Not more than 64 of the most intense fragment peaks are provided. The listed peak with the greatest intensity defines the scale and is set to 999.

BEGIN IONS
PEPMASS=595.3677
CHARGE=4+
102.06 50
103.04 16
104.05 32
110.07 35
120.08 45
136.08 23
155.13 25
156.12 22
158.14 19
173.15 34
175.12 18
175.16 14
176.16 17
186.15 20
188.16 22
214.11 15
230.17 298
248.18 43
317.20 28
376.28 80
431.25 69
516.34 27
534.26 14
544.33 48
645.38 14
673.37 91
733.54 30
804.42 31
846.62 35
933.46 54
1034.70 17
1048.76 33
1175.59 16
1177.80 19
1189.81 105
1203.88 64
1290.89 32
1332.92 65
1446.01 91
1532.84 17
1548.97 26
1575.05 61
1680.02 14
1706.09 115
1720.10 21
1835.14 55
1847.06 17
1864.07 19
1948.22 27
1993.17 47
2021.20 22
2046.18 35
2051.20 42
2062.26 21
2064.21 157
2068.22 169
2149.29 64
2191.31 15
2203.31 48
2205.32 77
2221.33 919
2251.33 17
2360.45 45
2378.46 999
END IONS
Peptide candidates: {"[TMT6plex]-SNLEMEIEK[TMT6plex]LK[TMT6plex]K[TMT6plex]": "near certain, 99%"}
Molecular formula: C95[13C]16H192N20[15N]4O29S
Calculated monoisotopic mass: 2377.4426 Da
Mass error: -0.4 ppm
Protein: CD2-associated protein (CD2AP, Q9Y5K6)
Organism: Homo sapiens
Stretches of unproven order: none
Fragment annotation: 102.06 -> immonium E, 104.05 -> immonium M, 230.17 -> intact tag, 317.20 -> b1, 376.28 -> y1, 431.25 -> b2, 516.34 -> a3, 544.33 -> b3, 645.38 -> a4, 673.37 -> b4, 733.54 -> y2, 804.42 -> b5, 846.62 -> y3, 933.46 -> b6, 1175.59 -> b8, 1203.88 -> y4, 1332.92 -> y5, 1446.01 -> y6, 1532.84 -> b9, 1575.05 -> y7, 1706.09 -> y8, 1835.14 -> y9, 1948.22 -> y10, 2062.26 -> y11, 2378.46 -> precursor

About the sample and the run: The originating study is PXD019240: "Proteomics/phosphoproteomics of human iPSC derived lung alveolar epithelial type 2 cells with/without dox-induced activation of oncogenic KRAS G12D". The sample is from Homo sapiens. The sample: strain: iPSC line with NKX2-1 GFP and SFTPC tdTomato reporters; material: iPSC-derived alveolar epithelial type 2 cells; genotype: doxycycline-inducible KRAS G12D in AAVS1; extract: whole proteome; tmt mix: doxycycline vs vehicle. Protease: trypsin. Acquisition instrument: Q Exactive HF-X. These are deconvoluted peaks, so an ion of higher charge, the precursor included, can appear at its 1+ m/z.